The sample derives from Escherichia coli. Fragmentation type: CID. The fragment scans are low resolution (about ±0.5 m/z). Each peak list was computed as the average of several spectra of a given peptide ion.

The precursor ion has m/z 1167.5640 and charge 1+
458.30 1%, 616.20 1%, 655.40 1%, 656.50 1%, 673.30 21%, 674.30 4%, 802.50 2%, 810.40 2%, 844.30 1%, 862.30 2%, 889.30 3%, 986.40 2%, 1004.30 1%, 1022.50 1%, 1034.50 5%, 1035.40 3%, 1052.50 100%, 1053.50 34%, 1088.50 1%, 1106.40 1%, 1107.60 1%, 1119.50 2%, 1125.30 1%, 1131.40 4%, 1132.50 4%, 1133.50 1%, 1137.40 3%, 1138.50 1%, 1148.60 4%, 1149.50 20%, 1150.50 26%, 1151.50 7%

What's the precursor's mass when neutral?
1166.557 Da, found by subtracting 1.00728 from the m/z and multiplying the difference by 1.

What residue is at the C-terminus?
R (arginine).

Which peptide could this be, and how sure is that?
DYSEGASGLLR
Confidence: almost certain, 99%

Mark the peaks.
673.30 = y7; 674.30 = y7 iso1; 1052.50 = y10; 1053.50 = y10 iso1; 1149.50 = p-H2O; 1150.50 = p-NH3

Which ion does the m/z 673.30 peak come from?
At m/z 673.30 the ion is y7, which denotes the last 7 residues (GASGLLR), charge 1+.

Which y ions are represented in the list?
y7 and y10.